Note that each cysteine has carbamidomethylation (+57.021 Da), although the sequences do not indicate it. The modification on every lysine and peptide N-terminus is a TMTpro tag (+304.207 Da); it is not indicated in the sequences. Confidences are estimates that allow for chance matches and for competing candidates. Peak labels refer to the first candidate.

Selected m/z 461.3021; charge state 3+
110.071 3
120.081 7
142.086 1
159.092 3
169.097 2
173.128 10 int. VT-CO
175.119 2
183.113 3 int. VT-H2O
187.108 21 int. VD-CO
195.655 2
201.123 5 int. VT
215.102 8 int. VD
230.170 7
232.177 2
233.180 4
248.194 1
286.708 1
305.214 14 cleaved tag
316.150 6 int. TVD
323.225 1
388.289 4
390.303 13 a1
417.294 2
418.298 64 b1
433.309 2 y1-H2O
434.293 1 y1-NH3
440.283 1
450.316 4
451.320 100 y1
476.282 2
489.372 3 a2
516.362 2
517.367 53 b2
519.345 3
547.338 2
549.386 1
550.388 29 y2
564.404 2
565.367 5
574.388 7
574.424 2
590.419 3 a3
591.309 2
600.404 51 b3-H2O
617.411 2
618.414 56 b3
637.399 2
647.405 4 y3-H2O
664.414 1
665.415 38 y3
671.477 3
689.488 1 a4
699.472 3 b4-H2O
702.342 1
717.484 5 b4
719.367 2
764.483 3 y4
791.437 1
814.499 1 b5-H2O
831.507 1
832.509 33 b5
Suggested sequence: IVTVDVK [confident]
Error: +0.5 ppm
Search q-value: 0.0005
Protein's organism: Rattus norvegicus

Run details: This one is from Rattus norvegicus. The sample: material: hippocampus; time: aged (70 weeks old at start); tmt mix: ethanol gavage and water gavage rats; fraction: 11. The protease used was trypsin. For these measurements the instrument was Q Exactive HF.